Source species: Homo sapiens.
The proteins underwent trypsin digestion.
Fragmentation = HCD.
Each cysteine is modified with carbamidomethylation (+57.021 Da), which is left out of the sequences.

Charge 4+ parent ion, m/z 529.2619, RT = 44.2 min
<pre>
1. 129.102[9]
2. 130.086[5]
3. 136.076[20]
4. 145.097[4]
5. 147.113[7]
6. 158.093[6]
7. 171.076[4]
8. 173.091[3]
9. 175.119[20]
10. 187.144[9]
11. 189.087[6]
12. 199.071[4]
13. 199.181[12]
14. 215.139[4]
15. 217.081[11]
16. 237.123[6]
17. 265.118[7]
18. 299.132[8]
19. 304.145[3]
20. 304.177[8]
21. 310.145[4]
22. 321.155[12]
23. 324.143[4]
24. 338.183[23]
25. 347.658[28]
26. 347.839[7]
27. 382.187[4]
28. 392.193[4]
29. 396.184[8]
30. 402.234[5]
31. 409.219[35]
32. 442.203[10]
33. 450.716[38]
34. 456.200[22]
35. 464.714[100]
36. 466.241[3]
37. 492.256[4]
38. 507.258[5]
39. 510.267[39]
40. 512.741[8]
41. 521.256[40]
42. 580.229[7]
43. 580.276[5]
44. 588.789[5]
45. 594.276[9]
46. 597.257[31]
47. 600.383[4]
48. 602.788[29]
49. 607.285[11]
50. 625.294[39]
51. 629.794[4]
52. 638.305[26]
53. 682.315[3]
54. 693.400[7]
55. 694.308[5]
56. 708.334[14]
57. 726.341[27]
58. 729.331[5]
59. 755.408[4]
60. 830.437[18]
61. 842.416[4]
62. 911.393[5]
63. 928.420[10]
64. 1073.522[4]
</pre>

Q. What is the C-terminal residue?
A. That is arginine (R).

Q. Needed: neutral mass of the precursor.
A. Result 2113.018 Da; calc: (m/z − 1.00728) × 4.

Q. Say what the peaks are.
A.
175.119: y1
338.183: y2
409.219: y3
510.267: y4
625.294: y5
726.341: y6
1073.522: y9
597.257: b4
299.132: b4++
694.308: b5
347.658: b5++
396.184: b6++
928.420: b7
464.714: b7++
310.145: b7+++
521.256: b8++
347.839: b8+++
602.788: b9++
638.305: b10++
158.093: y1-NH3
321.155: y2-NH3
392.193: y3-NH3
492.256: y4-H2O
607.285: y5-H2O
304.145: y5-H2O++
708.334: y6-H2O
580.229: b4-NH3
911.393: b7-NH3
456.200: b7-NH3++
512.741: b8-NH3++
594.276: b9-NH3++
629.794: b10-NH3++
145.097: int. TA-CO
173.091: int. TA
187.144: int. IT-CO
189.087: int. TD-CO
199.071: int. TD-H2O
215.139: int. IT
217.081: int. TD
136.076: imm. Y

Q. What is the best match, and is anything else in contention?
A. [+43.0058]-RHEMPPHIYAITDTAYR
Estimated confidence: 0.99